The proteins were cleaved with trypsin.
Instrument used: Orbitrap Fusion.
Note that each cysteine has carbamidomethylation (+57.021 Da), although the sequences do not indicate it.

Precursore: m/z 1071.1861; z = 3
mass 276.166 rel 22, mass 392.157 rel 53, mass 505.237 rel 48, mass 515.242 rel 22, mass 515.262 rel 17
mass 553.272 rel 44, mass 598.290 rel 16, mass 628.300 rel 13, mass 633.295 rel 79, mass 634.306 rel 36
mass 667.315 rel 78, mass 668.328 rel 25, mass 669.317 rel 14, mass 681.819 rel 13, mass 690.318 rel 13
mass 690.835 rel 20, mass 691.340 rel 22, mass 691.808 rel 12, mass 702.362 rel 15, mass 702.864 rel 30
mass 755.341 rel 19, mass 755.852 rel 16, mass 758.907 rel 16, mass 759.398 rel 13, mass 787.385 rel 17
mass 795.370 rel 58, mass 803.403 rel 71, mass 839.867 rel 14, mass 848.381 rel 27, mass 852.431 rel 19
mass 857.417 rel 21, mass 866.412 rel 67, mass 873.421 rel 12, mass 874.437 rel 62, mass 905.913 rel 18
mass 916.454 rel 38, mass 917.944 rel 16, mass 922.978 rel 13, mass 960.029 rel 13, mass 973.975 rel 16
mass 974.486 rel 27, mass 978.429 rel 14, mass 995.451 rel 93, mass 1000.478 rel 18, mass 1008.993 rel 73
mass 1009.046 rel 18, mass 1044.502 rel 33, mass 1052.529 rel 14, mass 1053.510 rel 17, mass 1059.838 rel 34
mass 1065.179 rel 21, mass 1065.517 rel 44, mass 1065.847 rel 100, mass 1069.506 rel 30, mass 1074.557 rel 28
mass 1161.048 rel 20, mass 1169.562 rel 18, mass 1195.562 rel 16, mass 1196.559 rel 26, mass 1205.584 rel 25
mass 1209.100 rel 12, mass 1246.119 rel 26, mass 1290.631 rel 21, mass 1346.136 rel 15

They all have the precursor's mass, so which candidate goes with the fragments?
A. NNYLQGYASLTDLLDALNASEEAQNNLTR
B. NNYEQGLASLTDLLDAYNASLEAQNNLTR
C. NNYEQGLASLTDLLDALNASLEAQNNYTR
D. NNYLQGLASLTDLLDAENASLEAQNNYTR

Option D: NNYLQGLASLTDLLDAENASLEAQNNYTR. Matched b and y ions stand at 6 for A, 2 for B, 10 for C and 21 for D.

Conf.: 99%
Identified fragments: y2 276.166; b3 392.157; b4 505.237; y4 553.272; y10(2+) 598.290; b5 633.295; y5 667.315; y12-H2O(2+) 681.819; b6 690.318; y12(2+) 690.835; y12(2+) M+1 691.340; y13(2+) 755.341; y6 795.370; b7 803.403; y15-NH3(2+) 839.867; y15(2+) 848.381; b8-NH3 857.417; y7 866.412; b8 874.437; y8-NH3 978.429; y8 995.451; p-H2O(3+) 1065.179; p-NH3(3+) 1065.517; p-NH3(3+) M+1 1065.847; y19(2+) 1069.506; b10 1074.557; y21-NH3(2+) 1161.048; y21(2+) 1169.562; y10 1195.562; y22-NH3(2+) 1196.559; b12 1290.631